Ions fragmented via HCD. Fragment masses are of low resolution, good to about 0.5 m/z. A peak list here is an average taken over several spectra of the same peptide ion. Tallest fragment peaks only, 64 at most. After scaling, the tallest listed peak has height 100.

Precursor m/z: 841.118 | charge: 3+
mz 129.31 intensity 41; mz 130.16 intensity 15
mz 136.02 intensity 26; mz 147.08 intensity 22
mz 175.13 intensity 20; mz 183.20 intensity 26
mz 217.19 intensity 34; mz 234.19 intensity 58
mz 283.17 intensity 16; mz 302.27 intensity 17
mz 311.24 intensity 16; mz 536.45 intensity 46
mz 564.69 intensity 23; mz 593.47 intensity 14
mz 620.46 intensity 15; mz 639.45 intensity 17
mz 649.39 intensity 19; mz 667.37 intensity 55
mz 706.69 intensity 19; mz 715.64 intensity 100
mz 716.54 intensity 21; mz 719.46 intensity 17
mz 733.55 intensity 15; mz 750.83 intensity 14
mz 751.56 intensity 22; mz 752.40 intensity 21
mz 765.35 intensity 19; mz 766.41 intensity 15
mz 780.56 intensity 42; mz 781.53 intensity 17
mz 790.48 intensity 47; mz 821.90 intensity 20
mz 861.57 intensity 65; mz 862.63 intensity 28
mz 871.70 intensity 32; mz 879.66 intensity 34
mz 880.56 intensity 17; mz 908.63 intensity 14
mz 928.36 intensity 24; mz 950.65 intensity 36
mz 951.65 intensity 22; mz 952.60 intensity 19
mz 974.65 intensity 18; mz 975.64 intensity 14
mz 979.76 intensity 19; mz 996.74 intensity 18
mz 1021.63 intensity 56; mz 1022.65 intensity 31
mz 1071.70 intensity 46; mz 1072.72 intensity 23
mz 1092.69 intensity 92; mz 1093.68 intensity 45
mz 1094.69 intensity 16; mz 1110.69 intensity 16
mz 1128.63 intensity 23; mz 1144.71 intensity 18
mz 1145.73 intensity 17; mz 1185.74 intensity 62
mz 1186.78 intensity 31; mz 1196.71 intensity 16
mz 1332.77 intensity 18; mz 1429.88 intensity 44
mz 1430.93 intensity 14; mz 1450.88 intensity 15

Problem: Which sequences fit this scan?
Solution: LDLSTHIVAAAPFGGPIAAVRDDSK (confidence 99%)

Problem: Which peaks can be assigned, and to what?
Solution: y1 147.08; y3(2+) 175.13; y2-NH3 217.19; y2 234.19; y10(2+) 536.45; y12(2+) 593.47; y5 620.46; a6 639.45; b6-H2O 649.39; y14-H2O(2+) 706.69; y14(2+) 715.64; y6 719.46; y15(2+) 750.83; y23(3+) or b16-H2O(2+) 765.35; b7 780.56; b7 13C 781.53; y7 790.48; y17(2+) or b17-H2O(2+) 821.90; y8 861.57; y8 13C 862.63; y18(2+) 871.70; b8 879.66; b8 13C 880.56; y19(2+) 928.36; b9 950.65; y9 974.65; y20(2+) 996.74; b10 1021.63; b10 13C 1022.65; y10 1071.70; y10 13C 1072.72; b11 1092.69; b11 13C 1093.68; y11-H2O 1110.69; y11 1128.63; b23(2+) 1144.71; y12 1185.74; y12 13C 1186.78; y13 1332.77; y14 1429.88; y14 13C 1430.93; b15 1450.88